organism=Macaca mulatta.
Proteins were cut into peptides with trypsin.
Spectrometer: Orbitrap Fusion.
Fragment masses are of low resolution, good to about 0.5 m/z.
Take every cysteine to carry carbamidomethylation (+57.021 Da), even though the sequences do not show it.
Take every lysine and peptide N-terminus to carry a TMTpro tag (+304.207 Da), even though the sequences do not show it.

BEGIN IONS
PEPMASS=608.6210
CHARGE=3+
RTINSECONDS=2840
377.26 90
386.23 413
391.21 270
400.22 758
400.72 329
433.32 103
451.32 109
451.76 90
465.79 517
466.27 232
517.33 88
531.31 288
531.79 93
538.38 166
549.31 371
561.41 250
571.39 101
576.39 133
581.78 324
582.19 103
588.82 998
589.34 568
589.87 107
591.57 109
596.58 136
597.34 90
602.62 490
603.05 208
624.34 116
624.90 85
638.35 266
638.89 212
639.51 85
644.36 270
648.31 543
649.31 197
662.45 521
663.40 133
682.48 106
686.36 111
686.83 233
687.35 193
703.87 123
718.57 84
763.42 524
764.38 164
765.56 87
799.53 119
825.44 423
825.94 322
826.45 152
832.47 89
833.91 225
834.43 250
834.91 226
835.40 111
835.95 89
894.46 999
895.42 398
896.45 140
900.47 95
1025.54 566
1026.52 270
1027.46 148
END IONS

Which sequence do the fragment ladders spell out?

With m/z 608.6210 and charge 3+, the precursor has a neutral mass of 1822.841 Da.

y series, read from the C-terminus, beginning at water plus a proton (19.018):
y 549.31: +530.29 = a gap of unknown composition
y 648.31: +99.00 = V
y 763.42: +115.11 = D
y 894.46: +131.04 = M
y 1025.54: +131.08 = M
From: last y ion; to: whole peptide (MH+); difference: 798.31 = a gap of unknown composition

b-ion ladder, read starting at the N-terminus, from a single proton (1.007):
b1 433.32: +432.31 = Q with the terminal +304.21
b2 561.41: +128.09 = Q
b3 662.45: +101.04 = T
b4 799.53: +137.08 = H

Sequence with mass gaps: QQTHMMDV[530.29].

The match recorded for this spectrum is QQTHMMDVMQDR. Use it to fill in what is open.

- MQDR: calculated 530.227, observed 530.29
Peptide mass: 1822.845 Da (calculated).

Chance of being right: 99%
What each peak is: 894.46: y7; 588.82: b7^2; 400.22: b4^2 or y3-H2O; 1025.54: y8; 648.31: y5; 763.42: y6; 662.45: b3; 465.79: b5^2; 602.62: prec-H2O^3; 825.44: b11^2; 895.42: y7 isotope; 549.31: y4; 581.78: y9^2; 531.31: b6^2 or y4-H2O; 1026.52: y8 isotope; 638.35: b8^2; 561.41: b2; 649.31: y5 isotope; 764.38: y6 isotope; 663.40: b3 isotope; 703.87: b9^2; 799.53: b4; 433.32: b1